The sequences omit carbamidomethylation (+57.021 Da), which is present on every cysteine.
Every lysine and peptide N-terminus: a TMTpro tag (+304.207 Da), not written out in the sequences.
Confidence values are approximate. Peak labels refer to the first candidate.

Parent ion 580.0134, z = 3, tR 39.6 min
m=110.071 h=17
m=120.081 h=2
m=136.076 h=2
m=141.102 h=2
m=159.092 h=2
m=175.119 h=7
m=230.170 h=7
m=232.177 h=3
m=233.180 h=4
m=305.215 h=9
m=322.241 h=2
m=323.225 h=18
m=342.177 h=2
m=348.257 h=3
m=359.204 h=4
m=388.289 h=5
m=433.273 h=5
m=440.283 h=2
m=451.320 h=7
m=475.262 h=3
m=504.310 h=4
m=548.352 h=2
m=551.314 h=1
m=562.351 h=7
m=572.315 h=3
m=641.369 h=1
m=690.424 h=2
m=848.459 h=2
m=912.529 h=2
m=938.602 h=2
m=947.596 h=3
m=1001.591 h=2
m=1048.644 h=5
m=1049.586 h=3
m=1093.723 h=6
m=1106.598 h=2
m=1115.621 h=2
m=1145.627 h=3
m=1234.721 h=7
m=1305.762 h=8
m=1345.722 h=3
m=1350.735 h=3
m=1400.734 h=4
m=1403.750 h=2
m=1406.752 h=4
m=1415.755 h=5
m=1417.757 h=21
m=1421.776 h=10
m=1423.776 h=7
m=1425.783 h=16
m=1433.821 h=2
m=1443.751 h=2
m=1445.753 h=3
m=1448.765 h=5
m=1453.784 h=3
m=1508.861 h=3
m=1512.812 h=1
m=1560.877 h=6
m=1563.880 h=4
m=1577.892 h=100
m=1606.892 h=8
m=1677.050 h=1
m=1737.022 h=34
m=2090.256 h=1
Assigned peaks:
175.119	y1 +R
359.204	y3 +PS
947.596	y6 +GVK
1048.644	y7 +T
1234.721	y8 +W
1305.762	y9 +A
433.273	b1 +Q
504.310	b2 +A
848.459	b5 +WTG
690.424	b7(2+) +VK
342.177	y3-NH3
159.092	Imm-W
305.215	whole tag
Putative peptide: QAWTGVKPSR (fairly high)
Modifications: only the fixed ones
Monoisotopic mass: 1737.0183 Da
Backbone bonds with an ion: 7 of 9
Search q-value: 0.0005
Source protein: MAP6 domain containing 1 (Map6d1, A0ABK0L8G5)
Protein's organism: Rattus norvegicus
Observed mass: 1737.018 Da
Specificity: one end was not made by the enzyme
Residues the ladder does not order: V6-K7, P8-S9

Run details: Organism of origin: Rattus norvegicus. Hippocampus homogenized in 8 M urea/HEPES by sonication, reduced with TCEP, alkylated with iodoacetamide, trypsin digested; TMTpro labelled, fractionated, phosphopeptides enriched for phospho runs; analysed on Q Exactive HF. The sample: material: hippocampus; time: aged (70 weeks old at start); tmt mix: ethanol gavage and water gavage rats; fraction: 5. Protein cleavage by trypsin. The data come from Q Exactive HF.